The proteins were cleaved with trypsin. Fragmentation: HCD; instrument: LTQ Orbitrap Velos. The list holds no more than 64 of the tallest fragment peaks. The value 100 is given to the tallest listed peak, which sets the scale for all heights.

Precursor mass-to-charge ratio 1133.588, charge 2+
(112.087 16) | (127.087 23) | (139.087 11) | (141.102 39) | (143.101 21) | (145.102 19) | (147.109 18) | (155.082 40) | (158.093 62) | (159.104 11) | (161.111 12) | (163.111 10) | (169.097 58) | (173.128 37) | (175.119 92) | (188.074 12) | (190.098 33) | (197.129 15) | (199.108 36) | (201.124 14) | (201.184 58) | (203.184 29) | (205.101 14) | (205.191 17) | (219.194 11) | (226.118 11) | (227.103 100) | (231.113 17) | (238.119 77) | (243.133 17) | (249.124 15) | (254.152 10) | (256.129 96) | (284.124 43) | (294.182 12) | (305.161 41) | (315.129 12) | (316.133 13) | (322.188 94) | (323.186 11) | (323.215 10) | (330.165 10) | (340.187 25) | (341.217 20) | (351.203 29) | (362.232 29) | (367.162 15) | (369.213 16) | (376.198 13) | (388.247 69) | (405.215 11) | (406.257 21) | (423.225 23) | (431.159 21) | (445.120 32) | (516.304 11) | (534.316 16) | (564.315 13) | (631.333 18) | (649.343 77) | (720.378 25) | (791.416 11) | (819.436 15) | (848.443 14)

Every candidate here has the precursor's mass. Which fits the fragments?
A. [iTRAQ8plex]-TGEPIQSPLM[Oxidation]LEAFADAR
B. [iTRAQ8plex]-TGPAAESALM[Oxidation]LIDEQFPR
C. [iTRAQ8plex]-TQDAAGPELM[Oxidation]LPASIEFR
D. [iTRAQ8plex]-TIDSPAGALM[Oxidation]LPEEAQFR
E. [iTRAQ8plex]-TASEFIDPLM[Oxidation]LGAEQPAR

C.

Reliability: 0.99
Explained peaks:
  175.119 y1
  322.188 y2
  564.315 y4
  819.436 y7
  406.257 b1
  534.316 b2
  649.343 b3
  720.378 b4
  791.416 b5
  848.443 b6
  158.093 y1-NH3
  305.161 y2-NH3
  516.304 b2-H2O
  631.333 b3-H2O
  226.118 internal AGP
  238.119 internal PAS-H2O
  256.129 internal PAS
  284.124 internal GPE
  315.129 internal QDA
  330.165 internal SIE
  340.187 internal PEL
  369.213 internal LPAS
  112.087 imm. R-NH3
  323.186 y2 isotope